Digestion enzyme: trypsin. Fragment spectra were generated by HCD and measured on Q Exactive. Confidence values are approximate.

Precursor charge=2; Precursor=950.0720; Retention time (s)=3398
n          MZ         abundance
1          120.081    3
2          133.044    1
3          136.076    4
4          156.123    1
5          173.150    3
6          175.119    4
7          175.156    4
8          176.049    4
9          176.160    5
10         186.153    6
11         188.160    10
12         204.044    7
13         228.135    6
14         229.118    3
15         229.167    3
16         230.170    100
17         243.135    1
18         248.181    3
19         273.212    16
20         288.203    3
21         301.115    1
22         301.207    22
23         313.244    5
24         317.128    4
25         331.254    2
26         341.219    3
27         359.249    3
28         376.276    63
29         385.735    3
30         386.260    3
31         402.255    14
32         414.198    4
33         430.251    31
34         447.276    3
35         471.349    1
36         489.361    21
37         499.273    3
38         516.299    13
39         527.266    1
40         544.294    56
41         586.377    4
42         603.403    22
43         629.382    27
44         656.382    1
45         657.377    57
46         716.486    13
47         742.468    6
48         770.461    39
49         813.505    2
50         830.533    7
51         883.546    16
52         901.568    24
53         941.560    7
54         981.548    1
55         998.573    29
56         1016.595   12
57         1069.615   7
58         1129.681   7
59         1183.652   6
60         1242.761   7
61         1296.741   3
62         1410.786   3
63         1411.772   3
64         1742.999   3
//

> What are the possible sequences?
[TMT6plex]-AENLLLDANLNIK[TMT6plex]
Reliability: 99%
Next best: none close

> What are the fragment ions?
m/z 228.135: internal NL
m/z 229.118: internal LD
m/z 230.170: cleaved tag
m/z 273.212: a1
m/z 301.115: internal DAN
m/z 301.207: b1
m/z 341.219: internal NLL
m/z 359.249: y1-NH3
m/z 376.276: y1
m/z 402.255: a2
m/z 414.198: internal LDAN
m/z 430.251: b2
m/z 471.349: y2-H2O
m/z 489.361: y2
m/z 516.299: a3
m/z 527.266: b3-NH3
m/z 544.294: b3
m/z 586.377: y3-NH3
m/z 603.403: y3
m/z 629.382: a4
m/z 657.377: b4
m/z 716.486: y4
m/z 742.468: a5
m/z 770.461: b5
m/z 813.505: y5-NH3
m/z 830.533: y5
m/z 883.546: b6
m/z 901.568: y6
m/z 941.560: precursor-NH3 2+
m/z 981.548: b7-NH3
m/z 998.573: b7
m/z 1016.595: y7
m/z 1069.615: b8
m/z 1129.681: y8
m/z 1183.652: b9
m/z 1242.761: y9
m/z 1296.741: b10
m/z 1410.786: b11

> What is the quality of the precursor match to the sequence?
theoretical_mz=950.0694; error=+2.7 ppm.

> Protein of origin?
Serine/threonine-protein kinase SIK3 (Sik3, Q6P4S6), residues 191 to 203.

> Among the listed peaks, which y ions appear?
y1, y2, y3, y4, y5, y6, y7, y8 and y9.

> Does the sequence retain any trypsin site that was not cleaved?
No missed cleavages.